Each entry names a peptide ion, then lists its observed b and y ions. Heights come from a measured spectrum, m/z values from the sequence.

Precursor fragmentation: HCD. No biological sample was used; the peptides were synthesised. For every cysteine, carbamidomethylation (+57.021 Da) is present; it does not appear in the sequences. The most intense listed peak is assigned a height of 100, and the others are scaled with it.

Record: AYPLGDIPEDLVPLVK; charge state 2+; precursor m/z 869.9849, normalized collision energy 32
147.113, Intensität 4 = y1
235.108, Intensität 9 = b2
246.181, Intensität 10 = y2
332.160, Intensität 10 = b3
359.265, Intensität 2 = y3
445.245, Intensität 1 = b4
456.318, Intensität 100 = y4
505.300, Intensität 4 = y9^2+
555.386, Intensität 6 = y5
617.293, Intensität 3 = b6
668.471, Intensität 5 = y6
730.377, Intensität 4 = b7
752.935, Intensität 17 = y14^2+
783.497, Intensität 3 = y7
912.540, Intensität 2 = y8
1009.593, Intensität 64 = y9
1122.677, Intensität 7 = y10
1237.704, Intensität 3 = y11
1294.725, Intensität 17 = y12
1407.809, Intensität 4 = y13
1504.862, Intensität 3 = y14

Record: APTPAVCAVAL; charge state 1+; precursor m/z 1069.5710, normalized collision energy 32
169.097, Intensität 84 = b2
270.145, Intensität 68 = b3
302.207, Intensität 6 = y3
367.198, Intensität 75 = b4
438.235, Intensität 68 = b5
533.275, Intensität 7 = y5
537.303, Intensität 92 = b6
632.344, Intensität 4 = y6
697.334, Intensität 75 = b7
768.371, Intensität 100 = b8
800.433, Intensität 45 = y8
867.439, Intensität 78 = b9
938.476, Intensität 22 = b10

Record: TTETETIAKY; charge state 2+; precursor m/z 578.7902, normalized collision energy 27
182.081, Intensität 50 = y1
203.103, Intensität 61 = b2
310.176, Intensität 41 = y2
332.145, Intensität 10 = b3
381.213, Intensität 25 = y3
494.297, Intensität 8 = y4
528.266, Intensität 13 = y9^2+
595.345, Intensität 20 = y5
724.388, Intensität 32 = y6
825.435, Intensität 69 = y7
954.478, Intensität 100 = y8
1055.526, Intensität 18 = y9

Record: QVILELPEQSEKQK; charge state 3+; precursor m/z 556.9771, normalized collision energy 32
147.113, Intensität 6 = y1
228.134, Intensität 11 = b2
275.171, Intensität 4 = y2
310.174, Intensität 1 = y5^2+
341.218, Intensität 4 = b3
374.203, Intensität 2 = y6^2+
403.266, Intensität 6 = y3
438.725, Intensität 2 = y7^2+
454.302, Intensität 1 = b4
487.251, Intensität 100 = y8^2+
532.309, Intensität 4 = y4
543.793, Intensität 35 = y9^2+
583.345, Intensität 3 = b5
608.314, Intensität 21 = y10^2+
619.341, Intensität 15 = y5
664.856, Intensität 26 = y11^2+
696.429, Intensität 2 = b6
721.398, Intensität 14 = y12^2+
747.400, Intensität 13 = y6
876.442, Intensität 11 = y7
973.495, Intensität 56 = y8
1086.579, Intensität 6 = y9
1215.622, Intensität 4 = y10

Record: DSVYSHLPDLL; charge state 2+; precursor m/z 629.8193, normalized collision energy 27
132.102, Intensität 72 = y1
203.066, Intensität 31 = b2
245.186, Intensität 72 = y2
302.135, Intensität 20 = b3
360.213, Intensität 3 = y3
457.266, Intensität 31 = y4
465.198, Intensität 3 = b4
479.256, Intensität 3 = y8^2+
507.730, Intensität 17 = b9^2+
528.790, Intensität 8 = y9^2+
564.272, Intensität 15 = b10^2+
570.350, Intensität 9 = y5
689.289, Intensität 12 = b6
707.409, Intensität 6 = y6
794.441, Intensität 25 = y7
802.373, Intensität 62 = b7
899.426, Intensität 6 = b8
957.504, Intensität 67 = y8
1014.453, Intensität 100 = b9
1056.572, Intensität 13 = y9
1127.537, Intensität 49 = b10

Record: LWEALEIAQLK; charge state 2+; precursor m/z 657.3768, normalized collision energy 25
147.113, Intensität 4 = y1
260.197, Intensität 6 = y2
300.171, Intensität 85 = b2
388.255, Intensität 9 = y3
429.213, Intensität 23 = b3
459.293, Intensität 19 = y4
500.250, Intensität 18 = b4
572.377, Intensität 17 = y5
600.835, Intensität 13 = y10^2+
613.334, Intensität 8 = b5
701.419, Intensität 36 = y6
742.377, Intensität 6 = b6
814.503, Intensität 30 = y7
855.461, Intensität 3 = b7
885.540, Intensität 47 = y8
926.498, Intensität 2 = b8
1014.583, Intensität 100 = y9
1054.557, Intensität 1 = b9
1167.641, Intensität 1 = b10
1200.662, Intensität 4 = y10

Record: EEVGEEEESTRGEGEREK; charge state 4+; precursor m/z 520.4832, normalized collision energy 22
259.092, Intensität 5 = b2
383.527, Intensität 1 = y10^3+
426.541, Intensität 2 = y11^3+
469.555, Intensität 4 = y12^3+
512.569, Intensität 25 = y13^3+
555.583, Intensität 8 = y14^3+
574.591, Intensität 100 = y15^3+
607.613, Intensität 42 = y16^3+
639.308, Intensität 4 = y11^2+
703.829, Intensität 2 = y12^2+
768.350, Intensität 2 = y13^2+

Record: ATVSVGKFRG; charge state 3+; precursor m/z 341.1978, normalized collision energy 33
173.092, Intensität 8 = b2
232.140, Intensität 4 = y2
282.666, Intensität 10 = y5^2+
322.192, Intensität 2 = b7^2+
332.200, Intensität 10 = y6^2+
375.716, Intensität 16 = y7^2+
379.209, Intensität 20 = y3
425.251, Intensität 2 = y8^2+
507.304, Intensität 11 = y4
564.325, Intensität 100 = y5
663.394, Intensität 21 = y6
750.426, Intensität 71 = y7

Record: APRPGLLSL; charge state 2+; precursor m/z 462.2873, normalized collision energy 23
132.102, Intensität 19 = y1
219.134, Intensität 73 = y2
296.682, Intensität 2 = b6^2+
325.198, Intensität 7 = b3
332.218, Intensität 5 = y3
353.224, Intensität 14 = b7^2+
396.740, Intensität 45 = b8^2+
426.769, Intensität 4 = y8^2+
479.272, Intensität 1 = b5
592.357, Intensität 30 = b6
599.376, Intensität 6 = y6
705.441, Intensität 100 = b7
755.477, Intensität 2 = y7
792.473, Intensität 35 = b8
852.530, Intensität 1 = y8

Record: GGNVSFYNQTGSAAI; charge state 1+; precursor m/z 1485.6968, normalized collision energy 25
519.277, Intensität 17 = y6
647.336, Intensität 49 = y7
725.325, Intensität 55 = b7
761.379, Intensität 100 = y8
839.368, Intensität 30 = b8
924.442, Intensität 49 = y9
967.427, Intensität 94 = b9
1068.474, Intensität 85 = b10
1071.510, Intensität 47 = y10
1125.496, Intensität 32 = b11
1212.528, Intensität 46 = b12
1283.565, Intensität 80 = b13
1354.602, Intensität 78 = b14

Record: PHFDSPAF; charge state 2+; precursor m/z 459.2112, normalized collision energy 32
166.086, Intensität 100 = y1
235.119, Intensität 52 = b2
237.123, Intensität 5 = y2
292.627, Intensität 6 = b5^2+
334.176, Intensität 4 = y3
341.153, Intensität 11 = b6^2+
382.187, Intensität 8 = b3
497.214, Intensität 17 = b4
584.246, Intensität 79 = b5
681.299, Intensität 4 = b6
752.336, Intensität 20 = b7

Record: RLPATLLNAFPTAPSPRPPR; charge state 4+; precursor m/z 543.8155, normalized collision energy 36
175.119, Intensität 5 = y1
270.192, Intensität 2 = b2
326.711, Intensität 2 = b6^2+
359.205, Intensität 7 = y10^3+
369.224, Intensität 7 = y3
383.253, Intensität 2 = b7^2+
403.735, Intensität 8 = y7^2+
438.282, Intensität 3 = b4
439.254, Intensität 9 = y8^2+
475.793, Intensität 9 = b9^2+
489.778, Intensität 13 = y9^2+
538.304, Intensität 100 = y10^2+
539.330, Intensität 22 = b5
611.838, Intensität 20 = y11^2+
647.357, Intensität 11 = y12^2+
652.414, Intensität 39 = b6
704.378, Intensität 16 = y13^2+
760.920, Intensität 2 = y14^2+
765.498, Intensität 11 = b7
806.463, Intensität 8 = y7
877.500, Intensität 3 = y8
879.541, Intensität 9 = b8
950.578, Intensität 10 = b9
978.548, Intensität 3 = y9
1075.601, Intensität 3 = y10

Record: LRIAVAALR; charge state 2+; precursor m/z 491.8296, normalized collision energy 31
175.119, Intensität 100 = y1
270.192, Intensität 21 = b2
288.203, Intensität 6 = y2
312.713, Intensität 2 = b6^2+
348.232, Intensität 6 = b7^2+
359.240, Intensität 5 = y3
383.277, Intensität 3 = b3
430.277, Intensität 16 = y4
435.288, Intensität 10 = y8^2+
529.346, Intensität 13 = y5
600.383, Intensität 30 = y6
624.419, Intensität 15 = b6
695.456, Intensität 44 = b7
713.467, Intensität 64 = y7
808.540, Intensität 33 = b8